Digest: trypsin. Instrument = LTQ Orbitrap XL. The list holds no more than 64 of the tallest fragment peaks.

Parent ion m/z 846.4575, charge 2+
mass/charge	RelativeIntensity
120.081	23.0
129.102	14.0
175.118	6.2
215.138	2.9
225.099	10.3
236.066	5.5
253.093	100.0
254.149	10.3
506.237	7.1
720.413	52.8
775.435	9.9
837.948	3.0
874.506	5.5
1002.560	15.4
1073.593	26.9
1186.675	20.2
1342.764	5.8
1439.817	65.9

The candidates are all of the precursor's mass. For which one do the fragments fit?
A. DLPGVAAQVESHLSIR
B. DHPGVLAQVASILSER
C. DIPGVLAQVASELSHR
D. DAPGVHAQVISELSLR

B, namely DHPGVLAQVASILSER. Matching the b and y ions to the spectrum gives 1 for A, 11 for B, 1 for C and 1 for D.

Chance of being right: 99%
Annotation: 175.118 [y1] | 225.099 [a2] | 253.093 [b2] | 254.149 [internal PGV] | 506.237 [b5] | 720.413 [y14²⁺] | 775.435 [y7] | 837.948 [parent-NH3²⁺] | 874.506 [y8] | 1002.560 [y9] | 1073.593 [y10] | 1186.675 [y11] | 1342.764 [y13] | 1439.817 [y14]